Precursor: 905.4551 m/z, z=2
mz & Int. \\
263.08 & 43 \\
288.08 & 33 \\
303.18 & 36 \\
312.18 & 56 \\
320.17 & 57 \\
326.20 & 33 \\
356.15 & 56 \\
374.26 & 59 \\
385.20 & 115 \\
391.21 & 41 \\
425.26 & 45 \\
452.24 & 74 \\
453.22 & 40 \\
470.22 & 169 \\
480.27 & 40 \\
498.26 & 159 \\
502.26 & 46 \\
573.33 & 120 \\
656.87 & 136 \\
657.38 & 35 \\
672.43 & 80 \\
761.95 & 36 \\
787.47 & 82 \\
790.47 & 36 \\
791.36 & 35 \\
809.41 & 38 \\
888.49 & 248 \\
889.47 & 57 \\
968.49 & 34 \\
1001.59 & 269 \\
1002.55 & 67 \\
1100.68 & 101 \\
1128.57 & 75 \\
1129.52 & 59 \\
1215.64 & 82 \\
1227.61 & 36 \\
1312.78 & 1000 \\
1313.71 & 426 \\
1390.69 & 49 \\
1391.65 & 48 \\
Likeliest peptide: DDGPLPDVITDVAQAQR
Posterior probability: 0.99
Bond coverage: 14 of 16
Protein match: Ornithine cyclodeaminase (Nmar_0863, A9A1C4)
Location: 314-330
Order not fixed by the main ion series: Q16-R17
Identified fragments: 288.08 -> b3; 303.18 -> y2; 356.15 -> y3-18; 374.26 -> y3; 385.20 -> b4; 470.22 -> a5; 480.27 -> b5-18; 498.26 -> b5; 502.26 -> y4; 573.33 -> y5; 656.87 -> y12^2; 672.43 -> y6; 761.95 -> y14^2; 787.47 -> y7; 790.47 -> y15^2; 809.41 -> b8; 888.49 -> y8; 889.47 -> y8 iso1; 1001.59 -> y9; 1002.55 -> y9 iso1; 1100.68 -> y10; 1215.64 -> y11; 1312.78 -> y12; 1313.71 -> y12 iso1

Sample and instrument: The sample was taken from Nitrosopumilus maritimus SCM1. Experimental condition: strain: SCM1; material: whole cells; medium: trace metal clean medium with 1 mM ammonia. Proteolysis was carried out with trypsin. Instrument used: Orbitrap Fusion. Fragment m/z values are accurate only to about 0.5.